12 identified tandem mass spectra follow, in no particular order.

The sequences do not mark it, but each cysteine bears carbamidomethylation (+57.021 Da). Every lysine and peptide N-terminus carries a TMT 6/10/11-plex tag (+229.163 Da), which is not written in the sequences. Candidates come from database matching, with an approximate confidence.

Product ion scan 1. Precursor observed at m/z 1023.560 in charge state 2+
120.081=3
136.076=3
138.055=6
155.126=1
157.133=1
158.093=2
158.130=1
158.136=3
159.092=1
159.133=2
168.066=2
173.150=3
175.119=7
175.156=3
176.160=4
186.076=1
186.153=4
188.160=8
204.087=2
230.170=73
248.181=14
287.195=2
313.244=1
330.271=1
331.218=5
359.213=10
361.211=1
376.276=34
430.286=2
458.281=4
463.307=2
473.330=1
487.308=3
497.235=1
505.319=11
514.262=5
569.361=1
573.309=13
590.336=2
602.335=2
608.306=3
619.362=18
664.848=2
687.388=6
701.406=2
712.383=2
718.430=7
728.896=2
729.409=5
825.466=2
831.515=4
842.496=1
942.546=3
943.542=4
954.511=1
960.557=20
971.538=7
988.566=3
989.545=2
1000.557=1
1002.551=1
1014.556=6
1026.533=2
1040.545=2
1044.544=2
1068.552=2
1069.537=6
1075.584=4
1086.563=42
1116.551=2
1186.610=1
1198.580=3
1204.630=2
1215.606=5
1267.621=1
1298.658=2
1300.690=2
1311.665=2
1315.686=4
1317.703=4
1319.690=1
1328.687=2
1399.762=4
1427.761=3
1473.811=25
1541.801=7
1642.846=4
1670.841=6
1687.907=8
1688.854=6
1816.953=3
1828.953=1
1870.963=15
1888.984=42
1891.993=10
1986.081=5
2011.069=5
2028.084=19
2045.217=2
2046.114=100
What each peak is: [(376.276, "y1"), (505.319, "y2"), (619.362, "y3"), (718.430, "y4"), (831.515, "y5"), (960.557, "y6"), (1075.584, "y7"), (1204.630, "y8"), (1317.703, "y9"), (1473.811, "y10"), (1687.907, "y12"), (359.213, "b1"), (458.281, "b2"), (573.309, "b3"), (729.409, "b4"), (842.496, "b5"), (971.538, "b6"), (1086.563, "b7"), (1215.606, "b8"), (608.306, "b8 2+"), (1328.687, "b9"), (664.848, "b9 2+"), (1427.761, "b10"), (1541.801, "b11"), (1670.841, "b12"), (487.308, "y2-H2O"), (602.335, "y3-NH3"), (701.406, "y4-NH3"), (942.546, "y6-H2O"), (1186.610, "y8-H2O"), (1300.690, "y9-NH3"), (728.896, "y10-NH3 2+"), (712.383, "b4-NH3"), (825.466, "b5-NH3"), (954.511, "b6-NH3"), (1068.552, "b7-H2O"), (1069.537, "b7-NH3"), (1198.580, "b8-NH3"), (1311.665, "b9-NH3"), (331.218, "a1"), (430.286, "a2"), (943.542, "a6"), (1399.762, "a10"), (1642.846, "a12"), (1014.556, "parent-H2O 2+"), (2046.114, "parent"), (514.262, "DRLE internal"), (230.170, "intact tag")]
Possible identities: {"EVDRLEDELVNEK": 0.99}
Modified residues: only the fixed ones
Molecular formula: C82[13C]8H150N20[15N]2O31
Monoisotopic mass: 2045.1046 Da
Residues whose order the peaks leave open: none

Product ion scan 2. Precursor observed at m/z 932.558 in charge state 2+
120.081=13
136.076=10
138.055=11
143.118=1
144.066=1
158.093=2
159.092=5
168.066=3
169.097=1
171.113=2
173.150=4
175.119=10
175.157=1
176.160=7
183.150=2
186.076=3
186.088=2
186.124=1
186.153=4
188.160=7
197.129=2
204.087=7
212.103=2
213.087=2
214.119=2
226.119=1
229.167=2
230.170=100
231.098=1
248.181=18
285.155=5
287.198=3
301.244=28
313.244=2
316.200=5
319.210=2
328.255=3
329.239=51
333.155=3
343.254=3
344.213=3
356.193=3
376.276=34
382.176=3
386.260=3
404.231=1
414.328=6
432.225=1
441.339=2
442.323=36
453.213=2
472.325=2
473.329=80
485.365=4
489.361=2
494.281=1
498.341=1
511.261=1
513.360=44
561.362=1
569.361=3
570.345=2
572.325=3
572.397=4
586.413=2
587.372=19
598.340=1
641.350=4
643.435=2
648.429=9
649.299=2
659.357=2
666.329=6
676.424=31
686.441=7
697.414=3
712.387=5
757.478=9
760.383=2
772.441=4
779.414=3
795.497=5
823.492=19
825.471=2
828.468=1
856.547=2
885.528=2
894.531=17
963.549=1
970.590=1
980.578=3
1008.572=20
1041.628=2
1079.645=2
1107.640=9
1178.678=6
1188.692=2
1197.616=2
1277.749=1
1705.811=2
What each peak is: [(376.276, "y1"), (473.329, "y2"), (587.372, "y3"), (686.441, "y4"), (757.478, "y5"), (856.547, "y6"), (970.590, "y7"), (1041.628, "y8"), (1188.692, "y9"), (329.239, "b1"), (442.323, "b2"), (513.360, "b3"), (676.424, "b4"), (823.492, "b5"), (894.531, "b6"), (1008.572, "b7"), (1107.640, "b8"), (1178.678, "b9"), (1277.749, "b10"), (569.361, "y3-H2O"), (570.345, "y3-NH3"), (301.244, "a1"), (414.328, "a2"), (485.365, "a3"), (648.429, "a4"), (795.497, "a5"), (980.578, "a7"), (1079.645, "a8"), (143.118, "VA-CO internal"), (158.093, "AN-CO internal"), (171.113, "VA internal"), (186.088, "AN internal"), (186.124, "NV-CO internal"), (212.103, "NP internal"), (214.119, "NV internal"), (285.155, "ANV internal"), (333.155, "FAN internal"), (356.193, "ANVA internal"), (382.176, "AYF internal"), (432.225, "FANV internal"), (453.213, "AYFA internal"), (120.081, "Imm-F"), (136.076, "Imm-Y"), (230.170, "intact tag")]
Possible identities: {"VIAYFANVAVNPK": 0.99}
Modified residues: only the fixed ones
Molecular formula: C83[13C]8H144N18[15N]2O21
Monoisotopic mass: 1863.1024 Da
Residues whose order the peaks leave open: none

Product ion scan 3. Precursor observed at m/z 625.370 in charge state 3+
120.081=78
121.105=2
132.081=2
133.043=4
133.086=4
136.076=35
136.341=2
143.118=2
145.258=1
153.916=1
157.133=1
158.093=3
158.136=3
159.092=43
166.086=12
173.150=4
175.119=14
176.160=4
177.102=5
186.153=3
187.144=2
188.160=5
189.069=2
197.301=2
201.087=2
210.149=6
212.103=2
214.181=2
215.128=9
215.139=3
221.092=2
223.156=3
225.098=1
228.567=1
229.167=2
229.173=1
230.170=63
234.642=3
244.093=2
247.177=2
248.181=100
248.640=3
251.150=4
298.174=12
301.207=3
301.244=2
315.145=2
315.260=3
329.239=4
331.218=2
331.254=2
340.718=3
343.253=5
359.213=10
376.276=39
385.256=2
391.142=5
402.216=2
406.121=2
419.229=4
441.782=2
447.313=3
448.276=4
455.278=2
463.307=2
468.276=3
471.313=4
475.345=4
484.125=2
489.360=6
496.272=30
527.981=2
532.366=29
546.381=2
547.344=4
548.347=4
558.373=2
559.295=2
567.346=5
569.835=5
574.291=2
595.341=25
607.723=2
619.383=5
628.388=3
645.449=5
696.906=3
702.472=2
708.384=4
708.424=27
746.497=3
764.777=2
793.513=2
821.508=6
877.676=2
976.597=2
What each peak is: [(376.276, "y1"), (475.345, "y2"), (532.366, "y3"), (645.449, "y4"), (746.497, "y5"), (359.213, "b1"), (496.272, "b2"), (248.640, "b2 2+"), (595.341, "b3"), (298.174, "b3 2+"), (708.424, "b4"), (821.508, "b5"), (331.218, "a1"), (468.276, "a2"), (567.346, "a3"), (793.513, "a5"), (419.229, "FTLG internal"), (120.081, "Imm-F"), (133.043, "Imm-C(cam)"), (230.170, "intact tag")]
Possible identities: {"EHVLLCFTLGVK": 0.99}
Modified residues: only the fixed ones
Molecular formula: C81[13C]8H146N18[15N]2O21S
Monoisotopic mass: 1873.0901 Da
Residues whose order the peaks leave open: C6-F7

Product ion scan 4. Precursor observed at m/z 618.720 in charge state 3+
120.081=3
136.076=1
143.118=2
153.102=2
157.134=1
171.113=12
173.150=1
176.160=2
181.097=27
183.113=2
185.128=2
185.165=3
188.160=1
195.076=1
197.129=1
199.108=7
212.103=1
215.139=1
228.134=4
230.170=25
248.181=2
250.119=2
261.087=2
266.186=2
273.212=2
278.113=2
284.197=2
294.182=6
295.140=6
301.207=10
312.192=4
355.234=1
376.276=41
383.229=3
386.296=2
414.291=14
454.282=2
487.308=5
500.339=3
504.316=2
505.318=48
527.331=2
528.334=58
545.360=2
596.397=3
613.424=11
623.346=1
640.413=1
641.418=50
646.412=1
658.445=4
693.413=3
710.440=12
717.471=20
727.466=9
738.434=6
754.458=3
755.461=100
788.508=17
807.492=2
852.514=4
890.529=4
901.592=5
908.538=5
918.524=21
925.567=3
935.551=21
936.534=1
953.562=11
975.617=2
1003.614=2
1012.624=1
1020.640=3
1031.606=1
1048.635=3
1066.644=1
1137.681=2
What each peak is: [(376.276, "y1"), (505.318, "y2"), (717.471, "y4"), (788.508, "y5"), (901.592, "y6"), (301.207, "b1"), (414.291, "b2"), (528.334, "b3"), (641.418, "b4"), (755.461, "b5"), (852.514, "b6"), (953.562, "b7"), (1066.644, "b8"), (1137.681, "b9"), (487.308, "y2-H2O"), (738.434, "b5-NH3"), (935.551, "b7-H2O"), (936.534, "b7-NH3"), (1048.635, "b8-H2O"), (273.212, "a1"), (386.296, "a2"), (500.339, "a3"), (613.424, "a4"), (727.466, "a5"), (925.567, "a7"), (143.118, "AV-CO internal"), (157.134, "LA-CO internal"), (171.113, "AV internal"), (181.097, "PT-H2O internal"), (185.128, "LA internal"), (197.129, "TL-H2O internal"), (199.108, "PT internal"), (212.103, "NP internal"), (215.139, "TL internal"), (228.134, "LN internal"), (284.197, "LAV internal"), (294.182, "PTL-H2O internal"), (312.192, "PTL internal"), (383.229, "PTLA internal"), (230.170, "intact tag")]
Possible identities: {"ALNLNPTLAVLEK": 0.99}
Modified residues: only the fixed ones
Molecular formula: C79[13C]8H150N18[15N]2O23
Monoisotopic mass: 1853.1392 Da
Residues whose order the peaks leave open: V10-L11

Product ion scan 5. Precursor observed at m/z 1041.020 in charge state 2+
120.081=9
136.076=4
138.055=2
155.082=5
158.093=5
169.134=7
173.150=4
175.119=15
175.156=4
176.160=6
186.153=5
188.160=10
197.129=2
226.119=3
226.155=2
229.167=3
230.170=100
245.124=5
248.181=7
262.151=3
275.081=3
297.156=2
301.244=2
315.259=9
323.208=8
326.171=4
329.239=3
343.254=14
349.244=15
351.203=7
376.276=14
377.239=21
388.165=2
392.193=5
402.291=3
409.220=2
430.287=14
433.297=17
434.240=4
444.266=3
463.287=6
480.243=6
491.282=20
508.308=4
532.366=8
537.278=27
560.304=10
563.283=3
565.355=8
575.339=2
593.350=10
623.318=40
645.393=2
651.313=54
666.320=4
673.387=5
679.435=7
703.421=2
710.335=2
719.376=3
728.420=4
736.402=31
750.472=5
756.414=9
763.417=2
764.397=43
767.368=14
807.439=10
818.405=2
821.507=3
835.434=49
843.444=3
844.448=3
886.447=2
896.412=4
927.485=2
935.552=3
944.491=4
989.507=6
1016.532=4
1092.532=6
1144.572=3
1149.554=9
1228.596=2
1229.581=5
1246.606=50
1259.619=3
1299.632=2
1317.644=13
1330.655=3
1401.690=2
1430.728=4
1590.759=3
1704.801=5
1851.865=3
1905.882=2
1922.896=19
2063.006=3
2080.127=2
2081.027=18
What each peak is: [(175.119, "y1"), (262.151, "y2"), (409.220, "y3"), (537.278, "y5"), (666.320, "y6"), (767.368, "y7"), (896.412, "y8"), (1092.532, "y10"), (1149.554, "y11"), (1246.606, "y12"), (1317.644, "y13"), (1430.728, "y14"), (1590.759, "y15"), (1704.801, "y16"), (377.239, "b1"), (491.282, "b2"), (651.313, "b3"), (764.397, "b4"), (835.434, "b5"), (989.507, "b7"), (158.093, "y1-NH3"), (245.124, "y2-NH3"), (392.193, "y3-NH3"), (1228.596, "y12-H2O"), (1229.581, "y12-NH3"), (1299.632, "y13-H2O"), (818.405, "b5-NH3"), (349.244, "a1"), (463.287, "a2"), (623.318, "a3"), (736.402, "a4"), (807.439, "a5"), (2081.027, "parent"), (155.082, "PG internal"), (169.134, "PV-CO internal"), (197.129, "PV internal"), (226.119, "APG internal"), (275.081, "NC internal"), (326.171, "PVE internal"), (351.203, "PGPV internal"), (388.165, "NCL internal"), (480.243, "PGPVE internal"), (120.081, "Imm-F"), (230.170, "intact tag")]
Possible identities: {"FNCLAPGPVETEGAFSR": 0.99}
Modified residues: only the fixed ones
Molecular formula: C89[13C]4H142N23[15N]O28S
Monoisotopic mass: 2080.0251 Da
Residues whose order the peaks leave open: P8-V9, G13-A14

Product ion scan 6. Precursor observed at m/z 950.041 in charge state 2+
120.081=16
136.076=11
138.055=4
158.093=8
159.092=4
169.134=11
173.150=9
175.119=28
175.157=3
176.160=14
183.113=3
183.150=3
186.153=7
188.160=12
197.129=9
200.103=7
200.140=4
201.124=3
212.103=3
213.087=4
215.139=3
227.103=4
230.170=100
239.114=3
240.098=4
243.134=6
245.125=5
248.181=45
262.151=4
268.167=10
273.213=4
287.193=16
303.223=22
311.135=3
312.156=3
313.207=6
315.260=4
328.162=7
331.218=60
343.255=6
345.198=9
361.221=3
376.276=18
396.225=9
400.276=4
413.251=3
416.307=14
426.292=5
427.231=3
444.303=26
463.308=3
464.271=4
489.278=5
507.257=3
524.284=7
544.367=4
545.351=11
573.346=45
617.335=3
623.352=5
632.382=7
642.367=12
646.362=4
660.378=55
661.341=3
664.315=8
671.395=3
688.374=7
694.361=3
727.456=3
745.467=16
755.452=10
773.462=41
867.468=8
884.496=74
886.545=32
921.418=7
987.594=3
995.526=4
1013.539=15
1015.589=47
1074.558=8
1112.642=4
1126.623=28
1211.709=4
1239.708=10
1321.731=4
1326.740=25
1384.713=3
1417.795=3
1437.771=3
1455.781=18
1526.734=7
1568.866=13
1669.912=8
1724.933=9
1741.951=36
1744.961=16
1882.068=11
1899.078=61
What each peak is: [(175.119, "y1"), (262.151, "y2"), (361.221, "y3"), (489.278, "y4"), (617.335, "y5"), (688.374, "y6"), (884.496, "y8"), (1013.539, "y9"), (1126.623, "y10"), (1239.708, "y11"), (1326.740, "y12"), (1455.781, "y13"), (1568.866, "y14"), (331.218, "b1"), (444.303, "b2"), (573.346, "b3"), (660.378, "b4"), (773.462, "b5"), (886.545, "b6"), (1015.589, "b7"), (1112.642, "b8"), (1211.709, "b9"), (158.093, "y1-NH3"), (245.125, "y2-NH3"), (867.468, "y8-NH3"), (995.526, "y9-H2O"), (1437.771, "y13-H2O"), (426.292, "b2-H2O"), (642.367, "b4-H2O"), (755.452, "b5-H2O"), (303.223, "a1"), (416.307, "a2"), (545.351, "a3"), (632.382, "a4"), (745.467, "a5"), (987.594, "a7"), (1899.078, "parent"), (169.134, "PV-CO internal"), (183.113, "SI-H2O internal"), (197.129, "PV internal"), (200.103, "AQ internal"), (201.124, "SI internal"), (215.139, "IE-CO internal"), (227.103, "EP internal"), (243.134, "IE internal"), (268.167, "PVA internal"), (328.162, "AQQ internal"), (396.225, "PVAQ internal"), (427.231, "VAQQ internal"), (524.284, "PVAQQ internal"), (623.352, "PVAQQV internal"), (230.170, "intact tag")]
Possible identities: {"TIESILEPVAQQVSR": 0.99}
Modified residues: only the fixed ones
Molecular formula: C80[13C]4H144N21[15N]O27
Monoisotopic mass: 1898.0676 Da
Residues whose order the peaks leave open: none

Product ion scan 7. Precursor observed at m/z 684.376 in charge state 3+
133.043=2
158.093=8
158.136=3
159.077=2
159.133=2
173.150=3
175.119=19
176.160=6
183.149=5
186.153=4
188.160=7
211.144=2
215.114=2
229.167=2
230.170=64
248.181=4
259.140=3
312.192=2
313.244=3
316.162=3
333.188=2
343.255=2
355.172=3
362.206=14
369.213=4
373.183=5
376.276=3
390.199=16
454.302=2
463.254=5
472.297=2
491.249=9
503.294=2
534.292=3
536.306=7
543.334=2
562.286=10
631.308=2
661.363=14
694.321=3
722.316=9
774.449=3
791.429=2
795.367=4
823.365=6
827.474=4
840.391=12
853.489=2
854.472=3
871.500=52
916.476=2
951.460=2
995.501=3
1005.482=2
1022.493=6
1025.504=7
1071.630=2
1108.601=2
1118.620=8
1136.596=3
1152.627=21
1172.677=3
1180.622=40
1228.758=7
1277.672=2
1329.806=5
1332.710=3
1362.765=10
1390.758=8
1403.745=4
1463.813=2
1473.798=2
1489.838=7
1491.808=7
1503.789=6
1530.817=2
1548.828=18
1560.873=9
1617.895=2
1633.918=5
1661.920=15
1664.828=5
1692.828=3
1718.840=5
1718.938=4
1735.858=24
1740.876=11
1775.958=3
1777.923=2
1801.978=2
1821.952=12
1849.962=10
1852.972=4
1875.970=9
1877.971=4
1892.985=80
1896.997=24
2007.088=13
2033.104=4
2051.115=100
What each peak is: [(175.119, "y1"), (333.188, "y3"), (503.294, "y5"), (661.363, "y7"), (774.449, "y8"), (871.500, "y9"), (1228.758, "y10"), (1329.806, "y11"), (1489.838, "y12"), (1560.873, "y13"), (390.199, "b1"), (491.249, "b2"), (562.286, "b3"), (722.316, "b4"), (823.365, "b5"), (1180.622, "b6"), (1277.672, "b7"), (1390.758, "b8"), (1491.808, "b9"), (1548.828, "b10"), (1661.920, "b11"), (1718.938, "b12"), (1775.958, "b13"), (158.093, "y1-NH3"), (259.140, "y2-NH3"), (316.162, "y3-NH3"), (373.183, "y4-NH3"), (853.489, "y9-H2O"), (854.472, "y9-NH3"), (1473.798, "b9-H2O"), (1530.817, "b10-H2O"), (362.206, "a1"), (463.254, "a2"), (534.292, "a3"), (694.321, "a4"), (795.367, "a5"), (1152.627, "a6"), (1362.765, "a8"), (1463.813, "a9"), (1633.918, "a11"), (2051.115, "parent"), (312.192, "PIT internal"), (369.213, "PITG internal"), (133.043, "Imm-C(cam)"), (230.170, "intact tag")]
Possible identities: {"CTACTKPITGIGGTR": 0.99}
Modified residues: only the fixed ones
Molecular formula: C80[13C]8H153N23[15N]2O26S2
Monoisotopic mass: 2050.1069 Da
Residues whose order the peaks leave open: none

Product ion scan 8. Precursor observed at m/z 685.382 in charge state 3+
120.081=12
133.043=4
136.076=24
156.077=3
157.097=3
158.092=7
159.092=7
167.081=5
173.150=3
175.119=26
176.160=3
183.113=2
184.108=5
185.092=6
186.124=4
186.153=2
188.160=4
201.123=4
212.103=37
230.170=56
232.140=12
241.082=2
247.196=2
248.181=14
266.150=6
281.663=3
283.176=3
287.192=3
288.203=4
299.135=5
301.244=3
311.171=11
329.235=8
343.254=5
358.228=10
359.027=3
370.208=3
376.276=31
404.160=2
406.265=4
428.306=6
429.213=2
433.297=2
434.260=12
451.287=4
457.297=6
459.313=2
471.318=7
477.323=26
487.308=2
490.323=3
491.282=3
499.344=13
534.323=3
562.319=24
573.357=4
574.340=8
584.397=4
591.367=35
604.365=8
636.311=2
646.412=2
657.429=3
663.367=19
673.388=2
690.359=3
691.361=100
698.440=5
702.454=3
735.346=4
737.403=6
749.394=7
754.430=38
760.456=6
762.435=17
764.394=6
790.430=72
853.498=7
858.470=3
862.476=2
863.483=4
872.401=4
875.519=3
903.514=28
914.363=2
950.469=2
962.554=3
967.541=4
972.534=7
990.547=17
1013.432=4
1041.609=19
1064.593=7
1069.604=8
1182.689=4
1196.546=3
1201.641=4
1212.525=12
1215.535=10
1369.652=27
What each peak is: [(376.276, "y1"), (477.323, "y2"), (591.367, "y3"), (754.430, "y4"), (853.498, "y5"), (967.541, "y6"), (1064.593, "y7"), (287.192, "b1"), (434.260, "b2"), (562.319, "b3"), (691.361, "b4"), (790.430, "b5"), (903.514, "b6"), (990.547, "b7"), (1201.641, "b9"), (459.313, "y2-H2O"), (573.357, "y3-H2O"), (574.340, "y3-NH3"), (737.403, "y4-NH3"), (673.388, "y10-H2O 2+"), (972.534, "b7-H2O"), (406.265, "a2"), (534.323, "a3"), (663.367, "a4"), (762.435, "a5"), (875.519, "a6"), (962.554, "a7"), (157.097, "SP-CO internal"), (167.081, "SP-H2O internal"), (183.113, "IS-H2O internal"), (184.108, "PN-CO internal"), (185.092, "SP internal"), (201.123, "IS internal"), (212.103, "PN internal"), (299.135, "SPN internal"), (311.171, "PNV internal"), (120.081, "Imm-F"), (136.076, "Imm-Y"), (230.170, "intact tag")]
Possible identities: {"GFQEVISPNVYNTK": 0.99}
Modified residues: only the fixed ones
Molecular formula: C88[13C]8H150N20[15N]2O27
Monoisotopic mass: 2053.1250 Da
Residues whose order the peaks leave open: none

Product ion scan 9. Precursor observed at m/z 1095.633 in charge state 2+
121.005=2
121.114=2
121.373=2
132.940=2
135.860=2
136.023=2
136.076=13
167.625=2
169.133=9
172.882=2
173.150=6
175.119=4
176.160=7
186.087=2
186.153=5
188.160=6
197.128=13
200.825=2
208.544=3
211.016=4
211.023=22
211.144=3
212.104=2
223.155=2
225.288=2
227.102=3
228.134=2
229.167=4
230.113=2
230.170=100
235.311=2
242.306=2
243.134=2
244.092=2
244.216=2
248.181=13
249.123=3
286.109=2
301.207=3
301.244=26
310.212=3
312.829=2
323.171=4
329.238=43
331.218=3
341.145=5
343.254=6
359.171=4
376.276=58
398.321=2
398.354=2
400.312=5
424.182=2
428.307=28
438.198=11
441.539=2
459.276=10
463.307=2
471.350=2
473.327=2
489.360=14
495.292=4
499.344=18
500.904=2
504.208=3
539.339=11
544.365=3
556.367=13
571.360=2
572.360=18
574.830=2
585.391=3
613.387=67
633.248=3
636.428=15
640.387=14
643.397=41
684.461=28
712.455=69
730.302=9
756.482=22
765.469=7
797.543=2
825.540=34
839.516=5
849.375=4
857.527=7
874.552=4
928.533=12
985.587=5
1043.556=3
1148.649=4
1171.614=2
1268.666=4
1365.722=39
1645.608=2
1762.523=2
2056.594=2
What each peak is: [(376.276, "y1"), (489.360, "y2"), (636.428, "y3"), (765.469, "y4"), (928.533, "y5"), (1043.556, "y6"), (1171.614, "y7"), (1268.666, "y8"), (1365.722, "y9"), (329.238, "b1"), (428.307, "b2"), (499.344, "b3"), (556.367, "b4"), (613.387, "b5"), (712.455, "b6"), (825.540, "b7"), (301.244, "a1"), (400.312, "a2"), (471.350, "a3"), (585.391, "a5"), (684.461, "a6"), (797.543, "a7"), (186.087, "AGG internal"), (211.144, "IP internal"), (228.134, "VAG internal"), (244.092, "QD internal"), (310.212, "VIP internal"), (323.171, "PPQ internal"), (341.145, "PQD internal"), (438.198, "PPQD internal"), (504.208, "PQDY internal"), (633.248, "PQDYE internal"), (730.302, "PPQDYE internal"), (136.076, "Imm-Y"), (230.170, "intact tag")]
Possible identities: {"VVAGGVIPPQDYEFLK": 0.99}
Modified residues: only the fixed ones
Molecular formula: C98[13C]8H166N20[15N]2O27
Monoisotopic mass: 2189.2502 Da
Residues whose order the peaks leave open: none

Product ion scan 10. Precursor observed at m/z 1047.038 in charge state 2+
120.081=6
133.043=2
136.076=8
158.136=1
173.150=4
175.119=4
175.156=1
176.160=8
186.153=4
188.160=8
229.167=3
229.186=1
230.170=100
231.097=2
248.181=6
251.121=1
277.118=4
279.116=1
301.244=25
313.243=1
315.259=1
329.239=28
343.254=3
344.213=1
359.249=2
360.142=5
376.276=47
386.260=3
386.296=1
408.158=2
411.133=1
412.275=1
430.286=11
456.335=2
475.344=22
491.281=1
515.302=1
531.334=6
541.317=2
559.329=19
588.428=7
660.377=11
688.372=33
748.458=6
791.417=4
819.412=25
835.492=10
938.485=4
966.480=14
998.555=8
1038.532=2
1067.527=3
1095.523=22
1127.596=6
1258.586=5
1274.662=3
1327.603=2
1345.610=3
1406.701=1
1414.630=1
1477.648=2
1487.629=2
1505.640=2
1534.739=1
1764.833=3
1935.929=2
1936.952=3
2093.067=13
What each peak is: [(376.276, "y1"), (475.344, "y2"), (588.428, "y3"), (748.458, "y4"), (835.492, "y5"), (998.555, "y6"), (1127.596, "y7"), (1274.662, "y8"), (1534.739, "y10"), (1764.833, "y12"), (329.239, "b1"), (430.286, "b2"), (559.329, "b3"), (688.372, "b4"), (819.412, "b5"), (966.480, "b6"), (1095.523, "b7"), (1258.586, "b8"), (1345.610, "b9"), (1505.640, "b10"), (359.249, "y1-NH3"), (412.275, "b2-H2O"), (541.317, "b3-H2O"), (1327.603, "b9-H2O"), (1487.629, "b10-H2O"), (301.244, "a1"), (531.334, "a3"), (660.377, "a4"), (791.417, "a5"), (938.485, "a6"), (1067.527, "a7"), (1477.648, "a10"), (1038.532, "parent-NH3 2+"), (2093.067, "parent"), (231.097, "TE internal"), (251.121, "MF-CO internal"), (277.118, "FE internal"), (279.116, "MF internal"), (360.142, "TEE internal"), (408.158, "EMF internal"), (411.133, "YSC internal"), (120.081, "Imm-F"), (133.043, "Imm-C(cam)"), (136.076, "Imm-Y"), (230.170, "intact tag")]
Possible identities: {"VTEEMFEYSCIVK": 0.99}
Modified residues: only the fixed ones
Molecular formula: C88[13C]8H151N17[15N]2O28S2
Monoisotopic mass: 2092.0626 Da
Residues whose order the peaks leave open: none

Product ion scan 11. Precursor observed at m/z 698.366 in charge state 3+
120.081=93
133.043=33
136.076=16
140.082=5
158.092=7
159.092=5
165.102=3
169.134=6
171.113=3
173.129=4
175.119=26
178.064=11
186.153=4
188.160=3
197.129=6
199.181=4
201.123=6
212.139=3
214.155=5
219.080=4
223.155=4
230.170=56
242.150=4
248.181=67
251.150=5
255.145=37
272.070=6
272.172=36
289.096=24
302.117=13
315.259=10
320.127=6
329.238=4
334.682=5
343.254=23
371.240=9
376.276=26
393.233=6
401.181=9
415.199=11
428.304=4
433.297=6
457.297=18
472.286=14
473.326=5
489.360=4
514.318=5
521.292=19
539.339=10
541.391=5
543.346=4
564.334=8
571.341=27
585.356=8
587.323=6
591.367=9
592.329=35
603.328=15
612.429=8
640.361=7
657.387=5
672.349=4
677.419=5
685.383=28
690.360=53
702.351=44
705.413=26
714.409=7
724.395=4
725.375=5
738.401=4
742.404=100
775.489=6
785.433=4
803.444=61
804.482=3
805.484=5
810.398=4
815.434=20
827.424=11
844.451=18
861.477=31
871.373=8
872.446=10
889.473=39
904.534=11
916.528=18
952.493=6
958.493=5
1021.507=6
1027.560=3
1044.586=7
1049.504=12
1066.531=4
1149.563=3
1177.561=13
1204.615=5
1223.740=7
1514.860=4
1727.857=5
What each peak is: [(175.119, "y1"), (272.172, "y2"), (371.240, "y3"), (472.286, "y4"), (603.328, "y5"), (690.360, "y6"), (803.444, "y7"), (916.528, "y8"), (1044.586, "y9"), (1204.615, "y10"), (343.254, "b1"), (457.297, "b2"), (571.341, "b3"), (685.383, "b4"), (742.404, "b5"), (889.473, "b6"), (1049.504, "b7"), (1177.561, "b8"), (158.092, "y1-NH3"), (255.145, "y2-NH3"), (672.349, "y6-H2O"), (785.433, "y7-H2O"), (1027.560, "y9-NH3"), (724.395, "b5-H2O"), (725.375, "b5-NH3"), (872.446, "b6-NH3"), (315.259, "a1"), (543.346, "a3"), (657.387, "a4"), (714.409, "a5"), (861.477, "a6"), (1021.507, "a7"), (1149.563, "a8"), (169.134, "VP-CO internal"), (173.129, "IS-CO internal"), (197.129, "VP internal"), (201.123, "IS internal"), (214.155, "QI-CO internal"), (219.080, "SM internal"), (242.150, "QI internal"), (289.096, "CQ internal"), (302.117, "SMT-H2O internal"), (320.127, "SMT internal"), (120.081, "Imm-F"), (133.043, "Imm-C(cam)"), (230.170, "intact tag")]
Possible identities: {"LNNNGFCQIISMTVPR": 0.99}
Modified residues: only the fixed ones
Molecular formula: C87[13C]4H150N25[15N]O26S2
Monoisotopic mass: 2092.0761 Da
Residues whose order the peaks leave open: none

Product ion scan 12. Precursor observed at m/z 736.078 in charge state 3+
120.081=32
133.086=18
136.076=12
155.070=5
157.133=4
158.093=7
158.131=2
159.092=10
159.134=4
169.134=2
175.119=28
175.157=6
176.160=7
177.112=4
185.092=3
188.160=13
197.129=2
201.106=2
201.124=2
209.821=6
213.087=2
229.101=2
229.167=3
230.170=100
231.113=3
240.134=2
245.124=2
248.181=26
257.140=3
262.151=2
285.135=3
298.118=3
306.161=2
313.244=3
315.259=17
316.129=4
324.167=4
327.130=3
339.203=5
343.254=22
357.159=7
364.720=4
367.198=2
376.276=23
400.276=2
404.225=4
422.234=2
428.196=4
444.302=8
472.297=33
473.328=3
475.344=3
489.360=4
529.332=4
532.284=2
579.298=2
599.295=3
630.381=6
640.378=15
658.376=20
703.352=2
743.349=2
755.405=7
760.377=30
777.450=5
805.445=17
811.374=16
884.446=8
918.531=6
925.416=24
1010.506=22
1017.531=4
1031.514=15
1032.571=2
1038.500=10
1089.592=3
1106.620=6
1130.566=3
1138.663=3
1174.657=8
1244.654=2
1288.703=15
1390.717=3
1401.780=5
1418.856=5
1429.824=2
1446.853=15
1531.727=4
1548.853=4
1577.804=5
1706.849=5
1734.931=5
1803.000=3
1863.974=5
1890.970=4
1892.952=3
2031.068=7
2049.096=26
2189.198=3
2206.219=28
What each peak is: [(175.119, "y1"), (262.151, "y2"), (404.225, "y4"), (532.284, "y5"), (760.377, "y7"), (1174.657, "y9"), (1288.703, "y10"), (1401.780, "y11"), (1548.853, "y12"), (1734.931, "y13"), (1863.974, "y14"), (343.254, "b1"), (472.297, "b2"), (658.376, "b3"), (805.445, "b4"), (918.531, "b5"), (1032.571, "b6"), (1089.592, "b7"), (1446.853, "b8"), (1803.000, "b11"), (158.093, "y1-NH3"), (245.124, "y2-NH3"), (743.349, "y7-NH3"), (1429.824, "b8-NH3"), (315.259, "a1"), (444.302, "a2"), (630.381, "a3"), (777.450, "a4"), (1418.856, "a8"), (2206.219, "parent"), (357.159, "PMQ internal"), (428.196, "PMQA internal"), (529.332, "NGK internal"), (120.081, "Imm-F"), (159.092, "Imm-W"), (230.170, "intact tag")]
Possible identities: {"IEWFINGKPMQAASR": 0.99}
Modified residues: only the fixed ones
Molecular formula: C95[13C]8H162N24[15N]2O25S
Monoisotopic mass: 2205.2134 Da
Residues whose order the peaks leave open: P9-M10

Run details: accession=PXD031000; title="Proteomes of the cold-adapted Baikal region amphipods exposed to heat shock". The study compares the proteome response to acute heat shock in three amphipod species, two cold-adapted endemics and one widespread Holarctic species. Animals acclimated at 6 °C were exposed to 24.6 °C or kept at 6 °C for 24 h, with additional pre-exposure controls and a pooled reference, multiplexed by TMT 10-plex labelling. Protease for the digest: trypsin. MS/MS acquired on Q Exactive. Charge deconvolution was applied to those fragments whose charge was readable.